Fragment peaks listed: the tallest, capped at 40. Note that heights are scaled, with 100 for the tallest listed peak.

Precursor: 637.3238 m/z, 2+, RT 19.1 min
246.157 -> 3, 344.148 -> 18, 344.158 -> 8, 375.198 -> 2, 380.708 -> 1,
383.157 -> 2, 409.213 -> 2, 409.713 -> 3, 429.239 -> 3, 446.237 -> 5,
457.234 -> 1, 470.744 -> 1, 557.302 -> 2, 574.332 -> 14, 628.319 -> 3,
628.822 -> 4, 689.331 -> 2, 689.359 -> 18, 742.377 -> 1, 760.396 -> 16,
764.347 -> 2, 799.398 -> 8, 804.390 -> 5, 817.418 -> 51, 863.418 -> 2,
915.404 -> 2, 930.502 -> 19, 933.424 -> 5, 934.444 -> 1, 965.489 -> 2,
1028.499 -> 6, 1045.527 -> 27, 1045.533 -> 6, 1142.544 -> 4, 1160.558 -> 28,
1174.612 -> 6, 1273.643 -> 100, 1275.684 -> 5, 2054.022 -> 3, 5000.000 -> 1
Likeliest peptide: LDDLGADKAEAR (0.99)
Calculated mass: 1272.6310 Da; Bonds covered: 10 of 11; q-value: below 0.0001; Neutral mass: 1272.633 Da; Residues whose order the peaks leave open: A11-R12
Marked peaks: 1273.64: precursor, 817.42: y8, 1160.56: y11, 1045.53: y10, 930.50: y9, 344.15: b3, 689.36: y6, 760.40: y7, 574.33: y5, 1028.50: b10, 446.24: y4, 1142.54: y11-H2O, 628.82: precursor-H2O²⁺+i, 628.32: precursor-H2O²⁺, 246.16: y2, 409.21: y8²⁺, 557.30: y5-NH3, 375.20: y3, 457.23: b4

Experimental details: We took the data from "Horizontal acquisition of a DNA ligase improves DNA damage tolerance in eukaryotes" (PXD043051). Biological source: Adineta vaga. Conditions of this sample: material: whole animal soluble protein extract. The protease used was trypsin. MS instrument: timsTOF Pro.